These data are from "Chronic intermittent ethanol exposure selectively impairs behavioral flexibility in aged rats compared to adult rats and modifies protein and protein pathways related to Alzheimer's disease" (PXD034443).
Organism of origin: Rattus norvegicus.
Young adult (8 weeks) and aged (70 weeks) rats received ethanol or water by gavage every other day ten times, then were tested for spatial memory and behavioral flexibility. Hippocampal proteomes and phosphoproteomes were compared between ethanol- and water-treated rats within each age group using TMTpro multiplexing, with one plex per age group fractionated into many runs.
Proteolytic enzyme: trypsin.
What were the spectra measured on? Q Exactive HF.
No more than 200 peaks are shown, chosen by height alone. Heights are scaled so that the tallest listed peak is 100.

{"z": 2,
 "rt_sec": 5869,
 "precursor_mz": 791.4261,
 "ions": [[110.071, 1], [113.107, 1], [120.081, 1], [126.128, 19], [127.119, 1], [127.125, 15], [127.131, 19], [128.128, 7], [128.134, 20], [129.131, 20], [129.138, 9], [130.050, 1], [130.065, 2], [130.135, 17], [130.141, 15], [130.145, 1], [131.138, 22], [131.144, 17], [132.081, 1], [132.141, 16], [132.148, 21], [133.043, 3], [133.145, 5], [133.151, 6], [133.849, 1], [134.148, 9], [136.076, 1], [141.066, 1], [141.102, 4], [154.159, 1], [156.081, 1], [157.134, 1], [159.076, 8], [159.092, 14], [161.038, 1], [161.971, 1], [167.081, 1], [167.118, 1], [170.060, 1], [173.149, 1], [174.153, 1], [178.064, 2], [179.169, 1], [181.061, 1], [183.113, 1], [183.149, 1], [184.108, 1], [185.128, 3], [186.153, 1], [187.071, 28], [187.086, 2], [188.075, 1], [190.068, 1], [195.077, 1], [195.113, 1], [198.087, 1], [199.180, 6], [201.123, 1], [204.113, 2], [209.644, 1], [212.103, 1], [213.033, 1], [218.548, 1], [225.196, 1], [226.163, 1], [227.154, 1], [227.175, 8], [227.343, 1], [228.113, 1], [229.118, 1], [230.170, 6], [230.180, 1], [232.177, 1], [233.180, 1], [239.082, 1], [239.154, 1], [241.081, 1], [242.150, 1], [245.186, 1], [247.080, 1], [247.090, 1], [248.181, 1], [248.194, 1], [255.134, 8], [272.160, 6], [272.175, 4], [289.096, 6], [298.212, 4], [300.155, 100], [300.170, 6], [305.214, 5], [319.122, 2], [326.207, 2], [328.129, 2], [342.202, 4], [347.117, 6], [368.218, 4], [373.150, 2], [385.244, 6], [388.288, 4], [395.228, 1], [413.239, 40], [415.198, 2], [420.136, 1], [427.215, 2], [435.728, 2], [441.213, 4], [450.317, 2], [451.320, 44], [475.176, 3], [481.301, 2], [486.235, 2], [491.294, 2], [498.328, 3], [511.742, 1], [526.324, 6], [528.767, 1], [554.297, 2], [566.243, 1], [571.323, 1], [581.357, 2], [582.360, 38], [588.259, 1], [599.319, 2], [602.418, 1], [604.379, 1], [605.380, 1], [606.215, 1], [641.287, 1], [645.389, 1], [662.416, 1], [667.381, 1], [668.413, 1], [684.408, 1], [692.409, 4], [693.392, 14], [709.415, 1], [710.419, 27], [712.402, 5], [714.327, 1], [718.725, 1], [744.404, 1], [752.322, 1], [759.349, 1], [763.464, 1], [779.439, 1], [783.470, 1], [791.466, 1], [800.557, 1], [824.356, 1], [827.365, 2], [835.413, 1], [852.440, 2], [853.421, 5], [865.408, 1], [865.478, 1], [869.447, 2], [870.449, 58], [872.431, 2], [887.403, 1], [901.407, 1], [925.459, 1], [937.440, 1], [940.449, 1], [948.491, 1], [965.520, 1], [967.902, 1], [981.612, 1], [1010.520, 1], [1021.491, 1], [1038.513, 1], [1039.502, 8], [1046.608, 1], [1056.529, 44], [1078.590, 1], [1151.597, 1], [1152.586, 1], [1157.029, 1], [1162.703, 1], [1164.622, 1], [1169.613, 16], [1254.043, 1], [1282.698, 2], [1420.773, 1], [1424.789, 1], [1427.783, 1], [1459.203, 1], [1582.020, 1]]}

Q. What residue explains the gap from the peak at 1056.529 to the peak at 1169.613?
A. The interval measures 113.084 and matches leucine or isoleucine (L/I), residue mass 113.084.

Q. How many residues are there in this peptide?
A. Its length is 10 residues.

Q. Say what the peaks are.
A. y1 = 451.320 | y2 = 582.360 | y3 = 710.419 | y4 = 870.449 | y5 = 1056.529 | y5 2+ = 528.767 | y6 = 1169.613 | y7 = 1282.698 | b2 = 187.071 | b3 = 300.155 | b4 = 413.239 | b5 = 526.324 | b6 = 712.402 | b7 = 872.431 | y3-H2O = 692.409 | y3-NH3 = 693.392 | y4-H2O = 852.440 | y4-NH3 = 853.421 | y5-NH3 = 1039.502 | y6-NH3 = 1152.586 | b4-H2O = 395.228 | a2 = 159.076 | a3 = 272.160 | a4 = 385.244 | a5 = 498.328 | a6 = 684.408 | internal AL-CO = 157.134 | internal AL = 185.128 | internal LL-CO = 199.180 | internal LL = 227.175 | internal LW-CO = 272.175 | internal C[Carbamidomethyl]Q = 289.096 | internal ALL = 298.212 | internal LW = 300.170 | internal WC[Carbamidomethyl]-CO = 319.122 | internal WC[Carbamidomethyl] = 347.117 | internal C[Carbamidomethyl]QM = 420.136 | internal WC[Carbamidomethyl]Q = 475.176 | internal LWC[Carbamidomethyl]Q = 588.259 | internal WC[Carbamidomethyl]QM = 606.215 | imm C(cam) = 133.043 | imm W = 159.092 | whole tag = 305.214 | tag reporter = 126.128 | tag reporter = 127.119 | tag reporter = 127.125 | tag reporter = 127.131 | tag reporter = 128.128 | tag reporter = 128.134 | tag reporter = 129.131 | tag reporter = 129.138 | tag reporter = 130.135 | tag reporter = 130.141 | tag reporter = 130.145 | tag reporter = 131.138 | tag reporter = 131.144 | tag reporter = 132.141 | tag reporter = 132.148 | tag reporter = 133.145 | tag reporter = 133.151 | tag reporter = 134.148 | b2 M+1 = 188.075

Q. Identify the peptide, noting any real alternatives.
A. DALLLWC[Carbamidomethyl]QMK[TMTpro]
Conf.: secure

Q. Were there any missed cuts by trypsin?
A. The peptide contains none.

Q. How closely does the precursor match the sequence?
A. The expected m/z is 791.4262, making the error -0.2 ppm.